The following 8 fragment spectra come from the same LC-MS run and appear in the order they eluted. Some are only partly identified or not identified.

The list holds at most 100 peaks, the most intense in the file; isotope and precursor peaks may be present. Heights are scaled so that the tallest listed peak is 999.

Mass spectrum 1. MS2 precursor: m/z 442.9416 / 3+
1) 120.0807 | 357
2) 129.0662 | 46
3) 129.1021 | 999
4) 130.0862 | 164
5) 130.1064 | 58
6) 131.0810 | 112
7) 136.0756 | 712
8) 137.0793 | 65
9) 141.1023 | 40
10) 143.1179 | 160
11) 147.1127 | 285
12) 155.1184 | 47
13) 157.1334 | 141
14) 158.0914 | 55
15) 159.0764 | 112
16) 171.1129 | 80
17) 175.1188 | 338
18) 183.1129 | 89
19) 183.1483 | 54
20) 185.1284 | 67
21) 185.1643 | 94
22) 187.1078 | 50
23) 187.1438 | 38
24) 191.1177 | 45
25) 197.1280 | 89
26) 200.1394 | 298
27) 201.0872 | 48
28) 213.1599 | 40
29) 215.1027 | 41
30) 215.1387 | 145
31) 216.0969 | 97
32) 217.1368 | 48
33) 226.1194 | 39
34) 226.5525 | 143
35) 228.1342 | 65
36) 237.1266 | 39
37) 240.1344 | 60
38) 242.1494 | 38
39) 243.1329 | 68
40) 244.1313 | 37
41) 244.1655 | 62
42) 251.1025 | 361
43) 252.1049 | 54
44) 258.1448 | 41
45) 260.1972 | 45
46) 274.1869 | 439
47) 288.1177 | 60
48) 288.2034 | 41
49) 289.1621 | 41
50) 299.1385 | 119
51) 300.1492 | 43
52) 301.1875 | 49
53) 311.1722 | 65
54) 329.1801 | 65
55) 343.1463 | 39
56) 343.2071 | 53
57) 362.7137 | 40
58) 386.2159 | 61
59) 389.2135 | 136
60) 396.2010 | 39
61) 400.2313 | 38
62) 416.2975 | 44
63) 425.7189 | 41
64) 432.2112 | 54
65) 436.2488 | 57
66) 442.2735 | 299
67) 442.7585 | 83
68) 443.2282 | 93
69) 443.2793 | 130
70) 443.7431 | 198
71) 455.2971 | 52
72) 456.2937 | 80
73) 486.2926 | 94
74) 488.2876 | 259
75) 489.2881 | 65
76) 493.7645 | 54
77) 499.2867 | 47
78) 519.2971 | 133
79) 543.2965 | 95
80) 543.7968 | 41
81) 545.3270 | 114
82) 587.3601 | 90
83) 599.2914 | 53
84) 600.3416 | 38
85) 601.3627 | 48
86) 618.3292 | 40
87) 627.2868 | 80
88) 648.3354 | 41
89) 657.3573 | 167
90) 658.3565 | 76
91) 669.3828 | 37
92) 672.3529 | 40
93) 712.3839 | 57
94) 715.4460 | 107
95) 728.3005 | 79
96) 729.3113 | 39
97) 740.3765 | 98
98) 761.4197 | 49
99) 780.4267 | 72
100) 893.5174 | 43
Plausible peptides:
* KLQEIGLELRK: tentative, 55%
* none of these: tentative, 45%
Peak identities: 129.1021 [y1-18]; 200.1394 [y3-17^2+]; 147.1127 [y1]; 130.0862 [y1-17]; 715.4460 [y6]; 130.1064 [y1-18 M+1]; 499.2867 [b4]; 416.2975 [y3]

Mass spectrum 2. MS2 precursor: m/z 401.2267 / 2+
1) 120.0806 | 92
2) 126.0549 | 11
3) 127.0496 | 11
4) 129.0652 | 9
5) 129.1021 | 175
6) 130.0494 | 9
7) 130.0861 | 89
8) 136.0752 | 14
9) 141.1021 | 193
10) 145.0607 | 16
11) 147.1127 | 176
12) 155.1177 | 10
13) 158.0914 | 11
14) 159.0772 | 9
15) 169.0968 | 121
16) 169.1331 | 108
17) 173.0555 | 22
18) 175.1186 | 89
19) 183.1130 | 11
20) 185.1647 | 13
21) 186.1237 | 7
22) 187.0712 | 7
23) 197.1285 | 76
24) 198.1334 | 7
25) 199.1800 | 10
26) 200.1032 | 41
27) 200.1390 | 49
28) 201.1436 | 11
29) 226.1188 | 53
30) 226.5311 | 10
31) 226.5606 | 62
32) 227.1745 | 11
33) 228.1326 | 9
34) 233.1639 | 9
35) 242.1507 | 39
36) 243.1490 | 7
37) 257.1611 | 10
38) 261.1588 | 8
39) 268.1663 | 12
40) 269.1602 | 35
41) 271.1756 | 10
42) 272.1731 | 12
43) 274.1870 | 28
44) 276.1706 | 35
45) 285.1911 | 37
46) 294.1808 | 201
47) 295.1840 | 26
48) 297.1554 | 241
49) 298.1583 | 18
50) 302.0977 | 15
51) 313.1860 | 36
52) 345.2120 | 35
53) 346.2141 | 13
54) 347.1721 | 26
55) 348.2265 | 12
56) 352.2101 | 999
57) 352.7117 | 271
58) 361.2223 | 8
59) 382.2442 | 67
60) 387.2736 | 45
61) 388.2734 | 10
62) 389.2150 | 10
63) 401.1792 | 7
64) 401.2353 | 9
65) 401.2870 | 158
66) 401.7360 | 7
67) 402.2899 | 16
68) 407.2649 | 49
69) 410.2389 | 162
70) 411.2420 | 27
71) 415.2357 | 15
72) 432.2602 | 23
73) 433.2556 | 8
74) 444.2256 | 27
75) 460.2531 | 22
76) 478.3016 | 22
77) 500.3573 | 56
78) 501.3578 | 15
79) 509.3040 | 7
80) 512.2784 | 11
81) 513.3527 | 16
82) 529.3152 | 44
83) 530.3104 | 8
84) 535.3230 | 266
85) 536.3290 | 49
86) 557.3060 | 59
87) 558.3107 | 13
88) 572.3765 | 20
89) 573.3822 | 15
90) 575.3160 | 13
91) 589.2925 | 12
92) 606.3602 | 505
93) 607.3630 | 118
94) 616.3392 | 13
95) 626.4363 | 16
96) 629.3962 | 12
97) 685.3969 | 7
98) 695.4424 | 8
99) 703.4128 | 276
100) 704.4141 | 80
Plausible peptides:
* DGELLVR: leaning, 75%
* none of these: doubtful, 25%
Peak identities: 175.1186 [y1]; 500.3573 [y4]; 387.2736 [y3]; 274.1870 [y2]; 173.0555 [b2]; 145.0607 [a2]; 302.0977 [b3]; 501.3578 [y4 M+1]; 629.3962 [y5]; 158.0914 [y1-17]; 388.2734 [y3 M+1]; 257.1611 [y2-17]
Further peaks fit a co-eluting peptide: VPAGAIFK/2 at m/z 401.74, with 147.1127 [y1]; 197.1285 [b2]; 268.1663 [b3]; 294.1808 [y2]; 407.2649 [y3]; 478.3016 [y4]; 509.3040 [b6]; 535.3230 [y5]; 606.3602 [y6]; 703.4128 [y7]

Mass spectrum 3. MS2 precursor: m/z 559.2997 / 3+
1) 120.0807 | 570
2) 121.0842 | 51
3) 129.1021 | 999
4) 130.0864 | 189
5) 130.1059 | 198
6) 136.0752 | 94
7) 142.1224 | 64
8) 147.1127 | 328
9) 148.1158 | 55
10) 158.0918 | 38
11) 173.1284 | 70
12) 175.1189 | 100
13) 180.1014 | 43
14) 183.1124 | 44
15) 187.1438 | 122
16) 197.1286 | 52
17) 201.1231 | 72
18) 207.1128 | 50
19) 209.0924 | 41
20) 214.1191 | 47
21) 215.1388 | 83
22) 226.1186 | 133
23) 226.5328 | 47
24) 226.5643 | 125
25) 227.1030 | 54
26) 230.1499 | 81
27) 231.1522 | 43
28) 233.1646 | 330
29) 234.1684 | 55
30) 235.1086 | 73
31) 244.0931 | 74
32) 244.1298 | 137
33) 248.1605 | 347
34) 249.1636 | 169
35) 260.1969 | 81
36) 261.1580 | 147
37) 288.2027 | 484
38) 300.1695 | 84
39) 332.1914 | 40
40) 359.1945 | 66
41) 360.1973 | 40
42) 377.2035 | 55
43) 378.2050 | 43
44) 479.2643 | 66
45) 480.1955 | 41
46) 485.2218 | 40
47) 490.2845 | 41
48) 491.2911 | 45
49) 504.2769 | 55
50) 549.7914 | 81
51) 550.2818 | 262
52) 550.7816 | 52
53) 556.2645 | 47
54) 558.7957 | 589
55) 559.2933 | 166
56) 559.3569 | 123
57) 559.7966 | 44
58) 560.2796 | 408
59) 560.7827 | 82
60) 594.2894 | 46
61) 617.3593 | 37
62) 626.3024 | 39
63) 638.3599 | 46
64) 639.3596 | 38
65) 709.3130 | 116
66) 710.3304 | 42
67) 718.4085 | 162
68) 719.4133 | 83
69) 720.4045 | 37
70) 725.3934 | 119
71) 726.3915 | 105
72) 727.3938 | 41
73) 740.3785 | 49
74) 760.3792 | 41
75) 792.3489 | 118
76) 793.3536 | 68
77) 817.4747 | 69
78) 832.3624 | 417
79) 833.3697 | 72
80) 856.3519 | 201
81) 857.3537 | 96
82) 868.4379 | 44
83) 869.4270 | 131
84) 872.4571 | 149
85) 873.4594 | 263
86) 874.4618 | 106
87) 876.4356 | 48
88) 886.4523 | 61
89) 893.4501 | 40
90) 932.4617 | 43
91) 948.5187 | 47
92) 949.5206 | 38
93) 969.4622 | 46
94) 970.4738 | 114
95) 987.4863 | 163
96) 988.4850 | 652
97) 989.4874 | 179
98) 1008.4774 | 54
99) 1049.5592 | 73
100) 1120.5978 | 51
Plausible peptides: unidentified
Several fragments fit a peptide of similar m/z: FLM(+15.99)DDFANK/2 at m/z 558.75, with 147.1127 [y1]; 261.1580 [b2]; 332.1914 [y3]; 479.2643 [y4]; 594.2894 [y5]; 709.3130 [y6]; 856.3519 [b7]

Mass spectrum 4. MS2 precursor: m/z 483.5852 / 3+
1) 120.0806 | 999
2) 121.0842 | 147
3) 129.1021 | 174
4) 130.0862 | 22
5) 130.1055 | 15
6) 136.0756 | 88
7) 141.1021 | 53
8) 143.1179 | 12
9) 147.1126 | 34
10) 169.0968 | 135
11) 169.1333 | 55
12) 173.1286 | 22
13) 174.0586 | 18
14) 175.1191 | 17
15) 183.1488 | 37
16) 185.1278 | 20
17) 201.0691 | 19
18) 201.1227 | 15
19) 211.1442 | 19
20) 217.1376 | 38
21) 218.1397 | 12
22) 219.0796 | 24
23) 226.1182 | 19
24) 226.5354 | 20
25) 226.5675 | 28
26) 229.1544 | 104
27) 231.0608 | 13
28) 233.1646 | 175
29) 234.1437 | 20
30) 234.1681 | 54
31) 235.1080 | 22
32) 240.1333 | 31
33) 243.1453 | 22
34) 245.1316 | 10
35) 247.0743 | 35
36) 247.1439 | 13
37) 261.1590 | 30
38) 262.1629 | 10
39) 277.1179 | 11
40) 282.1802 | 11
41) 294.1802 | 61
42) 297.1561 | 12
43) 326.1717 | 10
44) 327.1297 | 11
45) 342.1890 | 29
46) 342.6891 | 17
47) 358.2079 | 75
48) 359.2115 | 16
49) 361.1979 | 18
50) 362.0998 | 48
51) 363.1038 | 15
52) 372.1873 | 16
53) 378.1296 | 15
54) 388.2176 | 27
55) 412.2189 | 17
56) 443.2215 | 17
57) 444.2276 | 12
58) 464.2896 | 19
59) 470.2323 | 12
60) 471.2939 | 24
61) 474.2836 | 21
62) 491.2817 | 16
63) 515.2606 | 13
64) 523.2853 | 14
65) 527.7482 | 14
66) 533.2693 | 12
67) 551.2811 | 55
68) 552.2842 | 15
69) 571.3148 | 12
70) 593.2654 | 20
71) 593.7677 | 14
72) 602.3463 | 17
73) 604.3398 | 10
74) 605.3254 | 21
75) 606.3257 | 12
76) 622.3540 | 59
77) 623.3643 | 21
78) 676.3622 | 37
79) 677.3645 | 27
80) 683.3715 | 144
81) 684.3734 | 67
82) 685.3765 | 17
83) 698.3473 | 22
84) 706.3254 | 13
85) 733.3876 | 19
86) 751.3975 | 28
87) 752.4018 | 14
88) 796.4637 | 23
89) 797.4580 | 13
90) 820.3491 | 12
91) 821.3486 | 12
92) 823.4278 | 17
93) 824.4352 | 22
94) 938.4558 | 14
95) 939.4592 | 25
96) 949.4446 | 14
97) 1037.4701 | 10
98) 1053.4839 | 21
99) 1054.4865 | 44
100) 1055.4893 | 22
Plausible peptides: none found

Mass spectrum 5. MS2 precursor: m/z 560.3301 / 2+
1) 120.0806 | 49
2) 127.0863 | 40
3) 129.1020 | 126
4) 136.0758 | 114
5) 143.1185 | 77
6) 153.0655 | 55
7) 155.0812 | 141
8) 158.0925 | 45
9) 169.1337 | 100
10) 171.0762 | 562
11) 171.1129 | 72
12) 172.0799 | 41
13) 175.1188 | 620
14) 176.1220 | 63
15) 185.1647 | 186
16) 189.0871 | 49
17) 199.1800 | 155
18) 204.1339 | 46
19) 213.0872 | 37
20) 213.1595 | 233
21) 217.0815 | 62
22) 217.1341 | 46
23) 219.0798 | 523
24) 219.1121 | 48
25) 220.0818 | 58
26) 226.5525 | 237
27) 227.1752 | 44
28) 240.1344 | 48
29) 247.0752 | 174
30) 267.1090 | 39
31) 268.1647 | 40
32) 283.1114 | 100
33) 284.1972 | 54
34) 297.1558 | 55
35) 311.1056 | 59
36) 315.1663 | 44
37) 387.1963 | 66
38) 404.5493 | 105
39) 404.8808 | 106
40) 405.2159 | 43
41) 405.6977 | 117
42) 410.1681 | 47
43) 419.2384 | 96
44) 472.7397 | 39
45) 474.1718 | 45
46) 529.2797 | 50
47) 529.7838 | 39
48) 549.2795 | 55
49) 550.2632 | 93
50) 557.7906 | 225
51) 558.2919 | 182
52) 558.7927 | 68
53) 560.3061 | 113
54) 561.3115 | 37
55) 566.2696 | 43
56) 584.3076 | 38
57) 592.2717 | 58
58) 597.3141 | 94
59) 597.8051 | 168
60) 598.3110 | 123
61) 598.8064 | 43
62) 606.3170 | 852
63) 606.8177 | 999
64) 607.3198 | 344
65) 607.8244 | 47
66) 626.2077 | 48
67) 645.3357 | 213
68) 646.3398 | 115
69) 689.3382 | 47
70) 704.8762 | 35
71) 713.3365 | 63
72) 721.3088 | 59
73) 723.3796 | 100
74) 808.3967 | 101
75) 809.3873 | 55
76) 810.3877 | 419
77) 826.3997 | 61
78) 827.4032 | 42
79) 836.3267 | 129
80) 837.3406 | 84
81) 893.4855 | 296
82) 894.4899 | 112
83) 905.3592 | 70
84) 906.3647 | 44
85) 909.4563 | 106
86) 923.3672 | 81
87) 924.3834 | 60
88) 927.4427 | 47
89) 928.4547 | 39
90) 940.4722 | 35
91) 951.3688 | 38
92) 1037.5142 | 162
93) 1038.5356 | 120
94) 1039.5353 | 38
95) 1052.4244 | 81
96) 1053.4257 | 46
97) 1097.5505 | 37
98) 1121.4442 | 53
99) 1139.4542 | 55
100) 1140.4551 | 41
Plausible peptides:
* IIGITYQVGR: doubtful, 30%
* none of these: leaning, 70%
Peak identities: 175.1188 [y1]; 893.4855 [y8]; 199.1800 [a2]; 136.0758 [Y immonium]; 894.4899 [y8 M+1]; 723.3796 [y6]; 176.1220 [y1 M+1]; 284.1972 [b3]; 158.0925 [y1-17]; 227.1752 [b2]
Further peaks fit a co-eluting peptide: M(+15.99)YYPEPFR/2 at m/z 559.75, with 311.1056 [b2]; 419.2384 [y3]; 474.1718 [b3]; 645.3357 [y5]; 808.3967 [y6]

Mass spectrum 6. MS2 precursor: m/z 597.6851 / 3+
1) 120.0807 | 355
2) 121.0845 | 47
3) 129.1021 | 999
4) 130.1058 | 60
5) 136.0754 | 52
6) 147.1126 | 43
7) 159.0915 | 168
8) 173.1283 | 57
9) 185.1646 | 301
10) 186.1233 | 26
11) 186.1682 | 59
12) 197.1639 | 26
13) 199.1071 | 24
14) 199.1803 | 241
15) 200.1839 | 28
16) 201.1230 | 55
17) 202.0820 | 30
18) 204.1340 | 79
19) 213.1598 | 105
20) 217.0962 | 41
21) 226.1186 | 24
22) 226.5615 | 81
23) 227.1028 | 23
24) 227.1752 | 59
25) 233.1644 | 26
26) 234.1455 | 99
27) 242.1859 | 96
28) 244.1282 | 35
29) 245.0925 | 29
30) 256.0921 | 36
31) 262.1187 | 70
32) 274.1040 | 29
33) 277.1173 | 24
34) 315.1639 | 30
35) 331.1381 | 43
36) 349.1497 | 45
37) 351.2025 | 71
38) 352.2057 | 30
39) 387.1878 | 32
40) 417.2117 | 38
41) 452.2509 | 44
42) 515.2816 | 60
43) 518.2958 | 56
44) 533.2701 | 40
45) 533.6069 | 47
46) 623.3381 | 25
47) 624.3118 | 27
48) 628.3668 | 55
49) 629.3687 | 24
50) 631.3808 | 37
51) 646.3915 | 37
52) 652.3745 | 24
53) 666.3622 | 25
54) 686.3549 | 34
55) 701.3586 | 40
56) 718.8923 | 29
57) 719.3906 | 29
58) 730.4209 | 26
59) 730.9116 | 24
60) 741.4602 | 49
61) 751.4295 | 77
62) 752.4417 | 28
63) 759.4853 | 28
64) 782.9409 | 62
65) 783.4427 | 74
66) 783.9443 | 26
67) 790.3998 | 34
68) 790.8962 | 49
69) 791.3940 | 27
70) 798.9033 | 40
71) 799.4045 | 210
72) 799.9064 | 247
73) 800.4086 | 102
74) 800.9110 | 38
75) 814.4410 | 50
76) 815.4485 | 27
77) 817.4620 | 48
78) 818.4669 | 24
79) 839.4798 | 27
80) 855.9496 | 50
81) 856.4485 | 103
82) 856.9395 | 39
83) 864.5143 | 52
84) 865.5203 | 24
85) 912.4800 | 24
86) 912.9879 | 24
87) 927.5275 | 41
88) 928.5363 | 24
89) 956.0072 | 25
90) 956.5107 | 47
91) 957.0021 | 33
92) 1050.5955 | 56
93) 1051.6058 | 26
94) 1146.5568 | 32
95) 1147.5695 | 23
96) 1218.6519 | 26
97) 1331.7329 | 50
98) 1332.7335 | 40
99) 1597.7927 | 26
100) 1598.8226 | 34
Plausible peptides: no peptide assigned

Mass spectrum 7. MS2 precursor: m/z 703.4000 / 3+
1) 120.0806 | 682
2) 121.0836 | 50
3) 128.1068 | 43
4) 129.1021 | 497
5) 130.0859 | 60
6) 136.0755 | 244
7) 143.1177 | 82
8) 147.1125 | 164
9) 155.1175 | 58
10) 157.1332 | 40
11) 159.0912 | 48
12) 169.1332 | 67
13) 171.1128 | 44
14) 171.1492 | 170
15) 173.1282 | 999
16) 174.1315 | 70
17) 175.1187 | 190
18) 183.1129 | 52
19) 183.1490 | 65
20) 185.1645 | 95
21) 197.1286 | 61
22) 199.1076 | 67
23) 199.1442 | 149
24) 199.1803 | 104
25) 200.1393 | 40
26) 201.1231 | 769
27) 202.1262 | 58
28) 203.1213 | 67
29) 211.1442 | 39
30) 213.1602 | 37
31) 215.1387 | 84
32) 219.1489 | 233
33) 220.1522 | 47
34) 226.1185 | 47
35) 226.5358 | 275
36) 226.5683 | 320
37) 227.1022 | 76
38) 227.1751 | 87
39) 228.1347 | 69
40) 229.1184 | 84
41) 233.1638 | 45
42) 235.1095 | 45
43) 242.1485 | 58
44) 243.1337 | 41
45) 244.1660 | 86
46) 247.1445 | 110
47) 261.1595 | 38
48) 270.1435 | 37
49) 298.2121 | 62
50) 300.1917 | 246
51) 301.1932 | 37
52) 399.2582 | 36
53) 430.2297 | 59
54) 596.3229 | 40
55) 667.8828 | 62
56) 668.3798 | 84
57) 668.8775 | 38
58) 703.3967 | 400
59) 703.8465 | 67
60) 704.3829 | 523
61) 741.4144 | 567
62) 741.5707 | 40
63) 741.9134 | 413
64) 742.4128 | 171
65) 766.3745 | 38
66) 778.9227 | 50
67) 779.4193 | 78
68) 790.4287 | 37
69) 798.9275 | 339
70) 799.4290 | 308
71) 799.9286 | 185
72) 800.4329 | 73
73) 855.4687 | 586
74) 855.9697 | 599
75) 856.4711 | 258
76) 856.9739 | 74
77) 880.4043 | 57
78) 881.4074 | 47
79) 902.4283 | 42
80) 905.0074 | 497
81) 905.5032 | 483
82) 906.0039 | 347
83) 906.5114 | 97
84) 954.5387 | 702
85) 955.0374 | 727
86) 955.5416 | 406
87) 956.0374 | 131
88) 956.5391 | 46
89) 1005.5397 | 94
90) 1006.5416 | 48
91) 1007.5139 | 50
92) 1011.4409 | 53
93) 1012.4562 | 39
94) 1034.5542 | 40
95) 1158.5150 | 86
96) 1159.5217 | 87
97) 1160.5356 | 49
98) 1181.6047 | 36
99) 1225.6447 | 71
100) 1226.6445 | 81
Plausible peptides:
* TVVVLDFGSQYTQLILRR: fairly confident, 90%
Peak identities: 173.1282 [a2]; 201.1231 [b2]; 955.0374 [y16^2+ M+1]; 954.5387 [y16^2+]; 120.0806 [F immonium]; 855.9697 [y14^2+ M+1]; 855.4687 [y14^2+]; 741.4144 [y12^2+]; 905.0074 [y15^2+]; 905.5032 [y15^2+ M+1]; 741.9134 [y12^2+ M+1]; 955.5416 [y16^2+ M+2]; 703.3967 [parent^3+]; 906.0039 [y15^2+ M+2]; 798.9275 [y13^2+]; 799.4290 [y13^2+ M+1]; 856.4711 [y14^2+ M+2]; 300.1917 [b3]; 136.0755 [Y immonium]; 175.1187 [y1]; 799.9286 [y13^2+ M+2]; 742.4128 [y12^2+ M+2]; 171.1492 [VV-28 internal]; 199.1442 [VV internal]; 956.0374 [y16^2+ M+3]; 199.1803 [LI-28 internal]; 906.5114 [y15^2+ M+3]; 185.1645 [VL-28 internal]; 227.1751 [LI internal]; 229.1184 [LD internal]; 668.3798 [y11^2+ M+1]; 856.9739 [y14^2+ M+3]; 800.4329 [y13^2+ M+3]; 174.1315 [a2 M+1]; 667.8828 [y11^2+]; 298.2121 [VVV internal]; 202.1262 [b2 M+1]; 242.1485 [QL internal]; 183.1129 [b2-18]; 121.0836 [F immonium M+1]; 668.8775 [y11^2+ M+2]; 301.1932 [b3 M+1]; 213.1602 [VL internal]; 399.2582 [b4]

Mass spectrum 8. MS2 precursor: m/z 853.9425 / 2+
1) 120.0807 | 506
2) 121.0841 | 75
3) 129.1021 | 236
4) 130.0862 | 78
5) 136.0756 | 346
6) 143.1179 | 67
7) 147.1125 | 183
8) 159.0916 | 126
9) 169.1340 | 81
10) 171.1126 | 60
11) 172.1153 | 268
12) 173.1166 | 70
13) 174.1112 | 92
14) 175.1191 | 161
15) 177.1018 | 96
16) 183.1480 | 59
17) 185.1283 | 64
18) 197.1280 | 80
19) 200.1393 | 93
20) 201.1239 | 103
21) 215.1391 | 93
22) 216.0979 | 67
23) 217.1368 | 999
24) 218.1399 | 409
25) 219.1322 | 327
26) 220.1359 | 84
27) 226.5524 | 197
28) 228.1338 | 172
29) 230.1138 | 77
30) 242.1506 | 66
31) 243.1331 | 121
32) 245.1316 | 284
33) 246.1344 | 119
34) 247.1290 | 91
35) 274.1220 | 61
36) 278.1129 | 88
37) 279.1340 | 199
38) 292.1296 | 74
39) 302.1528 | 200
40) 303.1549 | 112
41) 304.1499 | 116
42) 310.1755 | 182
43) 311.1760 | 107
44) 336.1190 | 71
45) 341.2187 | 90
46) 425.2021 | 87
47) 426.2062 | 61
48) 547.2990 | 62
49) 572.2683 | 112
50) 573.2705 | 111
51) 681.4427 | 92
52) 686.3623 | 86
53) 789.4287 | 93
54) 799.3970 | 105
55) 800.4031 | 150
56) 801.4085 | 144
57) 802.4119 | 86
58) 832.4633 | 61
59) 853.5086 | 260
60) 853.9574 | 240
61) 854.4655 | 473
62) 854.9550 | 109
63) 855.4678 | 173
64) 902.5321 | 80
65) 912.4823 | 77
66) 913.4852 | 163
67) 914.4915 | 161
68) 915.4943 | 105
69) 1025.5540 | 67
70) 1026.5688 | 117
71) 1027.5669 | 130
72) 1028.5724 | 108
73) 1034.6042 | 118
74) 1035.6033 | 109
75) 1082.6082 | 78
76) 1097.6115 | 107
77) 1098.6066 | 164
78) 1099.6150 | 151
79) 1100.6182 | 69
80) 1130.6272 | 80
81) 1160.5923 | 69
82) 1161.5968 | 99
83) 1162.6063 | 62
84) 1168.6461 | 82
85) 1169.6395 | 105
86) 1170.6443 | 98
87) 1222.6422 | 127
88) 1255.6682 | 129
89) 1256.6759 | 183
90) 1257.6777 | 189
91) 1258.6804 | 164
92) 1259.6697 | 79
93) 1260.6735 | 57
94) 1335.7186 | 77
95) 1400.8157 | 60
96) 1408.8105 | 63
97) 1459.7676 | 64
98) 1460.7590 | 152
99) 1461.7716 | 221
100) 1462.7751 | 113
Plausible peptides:
* GYDIQEVLELMGAIR: fairly confident, 85%
* none of these: doubtful, 15%
Peak identities: 136.0756 [Y immonium]; 175.1191 [y1]; 1161.5968 [b10 M+1]; 789.4287 [y7]; 1130.6272 [y10]; 336.1190 [b3]; 1160.5923 [b10]; 547.2990 [y5]; 1162.6063 [b10 M+2]

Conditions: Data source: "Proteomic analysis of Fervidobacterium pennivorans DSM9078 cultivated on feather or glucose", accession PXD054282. The material is from Fervidobacterium pennivorans DSM 9078. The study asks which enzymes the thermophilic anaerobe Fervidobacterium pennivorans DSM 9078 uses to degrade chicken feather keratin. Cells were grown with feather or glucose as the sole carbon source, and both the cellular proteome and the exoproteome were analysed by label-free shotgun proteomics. Sample details: strain: DSM 9078; genome: CP003260. Digestion of the proteins employed trypsin. Instrument | Orbitrap Exploris 480.